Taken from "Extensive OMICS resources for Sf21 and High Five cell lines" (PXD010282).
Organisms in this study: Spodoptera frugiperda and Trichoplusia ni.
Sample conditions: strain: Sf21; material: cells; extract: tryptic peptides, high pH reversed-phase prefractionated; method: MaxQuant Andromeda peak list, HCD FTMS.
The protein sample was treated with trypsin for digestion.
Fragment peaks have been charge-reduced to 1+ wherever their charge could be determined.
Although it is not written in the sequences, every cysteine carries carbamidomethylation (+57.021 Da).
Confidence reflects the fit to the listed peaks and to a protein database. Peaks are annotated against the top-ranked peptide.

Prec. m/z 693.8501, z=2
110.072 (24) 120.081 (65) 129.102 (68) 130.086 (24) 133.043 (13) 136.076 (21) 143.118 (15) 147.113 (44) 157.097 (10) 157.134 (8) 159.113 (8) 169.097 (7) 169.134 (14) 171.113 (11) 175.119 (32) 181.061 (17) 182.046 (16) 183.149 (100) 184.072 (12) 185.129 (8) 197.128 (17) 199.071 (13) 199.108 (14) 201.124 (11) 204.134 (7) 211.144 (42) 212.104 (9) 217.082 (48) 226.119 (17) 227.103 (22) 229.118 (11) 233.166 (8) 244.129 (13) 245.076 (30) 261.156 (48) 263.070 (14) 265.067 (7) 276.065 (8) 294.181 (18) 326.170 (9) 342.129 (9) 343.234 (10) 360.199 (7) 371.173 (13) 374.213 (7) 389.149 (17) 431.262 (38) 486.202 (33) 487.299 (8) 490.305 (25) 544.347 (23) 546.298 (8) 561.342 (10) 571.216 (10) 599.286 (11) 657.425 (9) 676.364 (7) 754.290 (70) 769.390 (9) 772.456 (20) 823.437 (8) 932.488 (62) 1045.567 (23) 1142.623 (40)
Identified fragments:
  129.102 y1-H2O
  130.086 y1-NH3
  133.043 C(cam) immonium
  147.113 y1
  217.082 a2
  244.129 y2-NH3
  245.076 b2
  261.156 y2
  342.129 b3
  371.173 int. PLC
  389.149 int. LCD
  431.262 y4
  486.202 int. PLCD
  544.347 y5
  599.286 int. PLCDI
  657.425 y6
  772.456 y7
  932.488 y8
  1045.567 y9
  1142.623 y10
Call: DEPLCDILGINK
Est. probability: 99%
Formula: C59H99N15O21S; Calculated monoisotopic mass: 1385.6861 Da; Precursor mass error: -0.3 ppm; Explained intensity: 43%; Bonds covered: 9 of 11; Measured neutral mass: 1385.686 Da; Residues whose order the peaks leave open: D1-E2, G9-I10